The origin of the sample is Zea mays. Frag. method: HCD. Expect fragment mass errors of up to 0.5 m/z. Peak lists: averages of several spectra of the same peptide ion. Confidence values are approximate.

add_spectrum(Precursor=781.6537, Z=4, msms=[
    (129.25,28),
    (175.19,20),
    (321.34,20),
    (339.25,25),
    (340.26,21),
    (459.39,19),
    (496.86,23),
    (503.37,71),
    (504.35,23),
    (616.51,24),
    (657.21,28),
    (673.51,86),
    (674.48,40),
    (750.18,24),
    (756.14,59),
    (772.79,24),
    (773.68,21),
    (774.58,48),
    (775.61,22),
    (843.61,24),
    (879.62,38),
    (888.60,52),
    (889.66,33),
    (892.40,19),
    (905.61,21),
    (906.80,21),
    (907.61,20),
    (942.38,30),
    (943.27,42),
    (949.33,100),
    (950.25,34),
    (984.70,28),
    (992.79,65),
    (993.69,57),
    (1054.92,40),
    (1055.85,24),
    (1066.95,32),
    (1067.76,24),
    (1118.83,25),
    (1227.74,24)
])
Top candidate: KPLPNQSNIFTAQGREDPNQNTGISIQR (90%)
Calculated mass: 3122.5857 Da
Explained intensity: 61%
Order not shown by the fragments: K1-L3, P4-N8, F10-T11, A12-D17, P18-N19, S25-Q27
Fragment annotation: y1 175.19 | b3-H2O 321.34 | b3 339.25 | b9^2 496.86 | y4 503.37 | y4 13C 504.35 | y5 616.51 | y6 673.51 | y6 13C 674.48 | y7 774.58 | y7 13C 775.61 | b8 879.62 | y8 888.60 | y8 13C 889.66 | y17^2 942.38 | b17^2 949.33 | b9 or y18^2 992.79 | b19^2 1054.92 | y19^2 1066.95 | b20^2 1118.83 | y11 1227.74